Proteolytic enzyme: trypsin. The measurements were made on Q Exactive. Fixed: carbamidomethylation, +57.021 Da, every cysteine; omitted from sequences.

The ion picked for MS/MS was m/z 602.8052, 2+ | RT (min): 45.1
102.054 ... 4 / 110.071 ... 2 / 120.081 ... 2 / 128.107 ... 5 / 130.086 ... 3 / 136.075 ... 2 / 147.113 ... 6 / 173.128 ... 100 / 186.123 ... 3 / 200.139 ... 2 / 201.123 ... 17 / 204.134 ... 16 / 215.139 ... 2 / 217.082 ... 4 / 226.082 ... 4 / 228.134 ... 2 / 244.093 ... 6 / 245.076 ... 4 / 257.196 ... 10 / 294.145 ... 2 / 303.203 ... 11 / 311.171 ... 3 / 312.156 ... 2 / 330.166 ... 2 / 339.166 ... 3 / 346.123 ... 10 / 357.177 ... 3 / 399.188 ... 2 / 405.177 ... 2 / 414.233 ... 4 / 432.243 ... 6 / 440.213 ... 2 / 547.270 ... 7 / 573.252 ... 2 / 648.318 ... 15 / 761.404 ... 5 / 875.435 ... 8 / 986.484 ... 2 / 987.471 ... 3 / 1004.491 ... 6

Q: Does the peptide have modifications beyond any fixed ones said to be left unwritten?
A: No, none.

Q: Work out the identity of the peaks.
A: 147.113 [y1+] | 204.134 [y2+] | 303.203 [y3+] | 432.243 [y4+] | 547.270 [y5+] | 648.318 [y6+] | 761.404 [y7+] | 1004.491 [y9+] | 201.123 [b2+] | 330.166 [b3+] | 130.086 [y1-NH3+] | 186.123 [y2-H2O+] | 414.233 [y4-H2O+] | 986.484 [y9-H2O+] | 987.471 [y9-NH3+] | 312.156 [b3-H2O+] | 173.128 [a2+] | 200.139 [internal NL-CO] | 215.139 [internal LT] | 217.082 [internal TD] | 226.082 [internal EN-H2O] | 228.134 [internal NL] | 244.093 [internal EN] | 245.076 [internal DE] | 339.166 [internal IEN-H2O] | 346.123 [internal TDE] | 357.177 [internal IEN] | 102.054 [immonium E]

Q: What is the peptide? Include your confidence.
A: SIENLTDEVGK
Probability: 0.99
Other candidates: none found

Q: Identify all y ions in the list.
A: y1, y2, y3, y4, y5, y6, y7 and y9.